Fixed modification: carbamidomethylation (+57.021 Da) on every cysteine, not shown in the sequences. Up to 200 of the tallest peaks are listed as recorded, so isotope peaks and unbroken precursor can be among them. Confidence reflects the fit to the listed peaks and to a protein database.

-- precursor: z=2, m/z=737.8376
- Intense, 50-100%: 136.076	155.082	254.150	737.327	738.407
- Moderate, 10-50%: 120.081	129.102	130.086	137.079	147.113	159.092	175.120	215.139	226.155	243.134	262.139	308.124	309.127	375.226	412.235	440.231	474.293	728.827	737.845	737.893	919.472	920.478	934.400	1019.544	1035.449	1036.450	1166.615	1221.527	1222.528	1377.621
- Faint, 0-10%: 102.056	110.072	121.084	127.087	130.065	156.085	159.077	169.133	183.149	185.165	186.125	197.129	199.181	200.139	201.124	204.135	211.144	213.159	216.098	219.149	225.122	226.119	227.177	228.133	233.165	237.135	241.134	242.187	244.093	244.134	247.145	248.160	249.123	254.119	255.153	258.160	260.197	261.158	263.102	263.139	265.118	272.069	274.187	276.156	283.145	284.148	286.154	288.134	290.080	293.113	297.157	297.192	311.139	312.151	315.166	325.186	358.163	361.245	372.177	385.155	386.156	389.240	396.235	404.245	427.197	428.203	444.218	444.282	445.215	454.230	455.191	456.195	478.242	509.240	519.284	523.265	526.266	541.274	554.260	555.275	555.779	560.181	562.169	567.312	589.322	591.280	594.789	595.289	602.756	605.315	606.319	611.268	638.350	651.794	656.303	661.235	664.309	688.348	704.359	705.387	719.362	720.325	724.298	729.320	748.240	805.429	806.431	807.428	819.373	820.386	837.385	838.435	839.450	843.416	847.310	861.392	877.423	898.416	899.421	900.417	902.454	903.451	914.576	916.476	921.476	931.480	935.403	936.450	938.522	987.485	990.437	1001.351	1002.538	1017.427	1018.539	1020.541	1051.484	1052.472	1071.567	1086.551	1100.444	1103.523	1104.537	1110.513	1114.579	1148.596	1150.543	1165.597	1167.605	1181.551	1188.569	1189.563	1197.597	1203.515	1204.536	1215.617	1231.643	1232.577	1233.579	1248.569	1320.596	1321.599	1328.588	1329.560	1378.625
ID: PGVWTDDDDVLDK (confidence 99%)
Modifications: none
Molecular formula: C64H95N15O25
Error: -1.2 ppm
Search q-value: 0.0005
Measured neutral mass: 1473.661 Da
Ion assignments:
a2 127.087
y1-H2O 129.102
y1-NH3 130.086
y1 147.113
b2 155.082
b2 iso1 156.085
Imm-W 159.092
int. VL-CO 185.165
int. VL 213.159
a3 226.155
b3 254.150
b3 iso1 255.153
int. VW-CO 258.160
y2 262.139
int. VW 286.154
int. WT 288.134
y3 375.226
a4 412.235
b4 440.231
y4 474.293
b5-H2O 523.265
b5 541.274
y5 589.322
y10-NH3²⁺ 602.756
y10²⁺ 611.268
y11-H2O²⁺ 651.794
b6 656.303
p-H2O²⁺ 728.827
p-NH3²⁺ 729.320
y7 819.373
y8 934.400
y8 iso1 935.403
y9 1035.449
y9 iso1 1036.450
y10-H2O 1203.515
y10 1221.527
y10 iso1 1222.528
y11 1320.596
y11 iso1 1321.599
y12 1377.621
y12 iso1 1378.625

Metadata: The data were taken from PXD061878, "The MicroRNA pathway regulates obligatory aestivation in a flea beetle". organism=Psylliodes chrysocephalus. Recorded for this sample: material: whole body, adult females (pool of 4). Digestion of the proteins employed trypsin. Acquired on Q Exactive with HCD.